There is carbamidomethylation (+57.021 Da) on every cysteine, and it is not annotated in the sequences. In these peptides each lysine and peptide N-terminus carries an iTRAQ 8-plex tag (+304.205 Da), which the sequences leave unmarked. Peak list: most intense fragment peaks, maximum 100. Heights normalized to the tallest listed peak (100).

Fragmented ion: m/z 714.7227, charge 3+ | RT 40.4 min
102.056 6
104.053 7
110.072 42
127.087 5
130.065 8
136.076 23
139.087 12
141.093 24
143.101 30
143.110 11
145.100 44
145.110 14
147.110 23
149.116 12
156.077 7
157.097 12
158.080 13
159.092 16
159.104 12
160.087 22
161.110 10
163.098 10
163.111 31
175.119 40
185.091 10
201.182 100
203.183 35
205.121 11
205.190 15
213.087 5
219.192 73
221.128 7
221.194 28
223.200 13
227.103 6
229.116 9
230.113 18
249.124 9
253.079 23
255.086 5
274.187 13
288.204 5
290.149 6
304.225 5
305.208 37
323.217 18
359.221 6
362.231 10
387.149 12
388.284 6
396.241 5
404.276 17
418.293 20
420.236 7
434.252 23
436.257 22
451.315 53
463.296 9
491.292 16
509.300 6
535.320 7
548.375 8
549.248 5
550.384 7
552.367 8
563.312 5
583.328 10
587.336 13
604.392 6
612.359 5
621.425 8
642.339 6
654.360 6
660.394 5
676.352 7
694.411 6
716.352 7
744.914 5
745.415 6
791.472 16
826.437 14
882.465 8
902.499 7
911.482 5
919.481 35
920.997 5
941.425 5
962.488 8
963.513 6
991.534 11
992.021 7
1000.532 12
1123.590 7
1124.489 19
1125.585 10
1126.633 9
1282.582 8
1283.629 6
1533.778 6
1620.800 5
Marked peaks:
451.315 y(1) +K
694.411 y(3) +GW
791.472 y(4) +P
396.241 y(4)++
587.336 y(7)++ +RPE
744.914 y(10)++ +TVD
826.437 y(11)++ +Y
491.292 b(1) +W
654.360 b(2) +Y
1125.585 b(6)
563.312 b(6)++
676.352 b(8)++ +PE
902.499 y(5)-H2O
1000.532 y(6)-NH3
716.352 b(9)-NH3++
463.296 a(1)
102.056 Imm-E
136.076 Imm-Y
159.092 Imm-W
745.415 y(10)++ 13C
Likeliest peptide: WYTVDRPEPGWK
Match probability: 0.99
Error: -2.6 ppm; Share of listed intensity explained: 17%; Cleavages seen: 7 of 11; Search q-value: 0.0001; Species: Penaeus vannamei; Neutral mass: 2141.146 Da; Residues the ladder does not order: T3-D5, P7-E8, G10-W11

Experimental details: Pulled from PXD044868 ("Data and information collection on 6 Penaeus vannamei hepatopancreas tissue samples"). Species of origin: Penaeus vannamei. Protease used: trypsin. The instrument used was Q Exactive HF.